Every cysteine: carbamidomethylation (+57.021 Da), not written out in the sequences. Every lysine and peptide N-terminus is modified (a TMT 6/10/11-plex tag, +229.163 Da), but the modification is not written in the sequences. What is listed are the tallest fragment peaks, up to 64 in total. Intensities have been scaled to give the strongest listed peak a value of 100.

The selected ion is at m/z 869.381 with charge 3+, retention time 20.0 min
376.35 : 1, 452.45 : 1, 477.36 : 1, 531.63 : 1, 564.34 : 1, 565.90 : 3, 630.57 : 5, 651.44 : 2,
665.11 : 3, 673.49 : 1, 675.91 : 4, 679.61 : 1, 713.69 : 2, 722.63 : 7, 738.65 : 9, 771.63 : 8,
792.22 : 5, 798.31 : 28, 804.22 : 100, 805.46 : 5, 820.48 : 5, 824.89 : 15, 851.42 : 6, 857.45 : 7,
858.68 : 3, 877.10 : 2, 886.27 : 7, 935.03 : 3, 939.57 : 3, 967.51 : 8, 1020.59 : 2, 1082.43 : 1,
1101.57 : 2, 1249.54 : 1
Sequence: SSLRETTGS[+79.9663]ES[+79.9663]DGGDSSSTK (0.55); else SSLRETT[+79.9663]GSES[+79.9663]DGGDSSSTK (0.15); else S[+79.9663]SLRETTGSES[+79.9663]DGGDSSSTK (0.10); else SSLRET[+79.9663]TGSES[+79.9663]DGGDSSSTK (0.10)
Protein: SH3 domain-containing kinase-binding protein 1 (SH3KBP1, Q96B97) | Location: 173-192 | Taxon: Homo sapiens
Assignments for the leading candidate: y5 (738.65), y10 (1249.54), b4 (673.49), b12(2+) (820.48), b15(2+) +GGD (935.03), b9-H3PO4(2+) (565.90), b10-H3PO4(2+) (630.57), b12-H3PO4(2+) (771.63), b15-H3PO4(2+) (886.27), y8 or y16(2+) (967.51)

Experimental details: Sample species: Homo sapiens. Experimental condition: strain: ALL-5 primary acute lymphoblastic leukemia cells; material: cells (G1 phase, elutriated); health: acute lymphoblastic leukemia; medium: Iscove's Modified Dulbecco's Medium with supplements; extract: phosphopeptide enriched (TiO2 and Fe-NTA). The digest was prepared with trypsin. Recorded on Orbitrap Fusion Lumos. Fragments were measured at unit resolution, so match them within 0.5 m/z.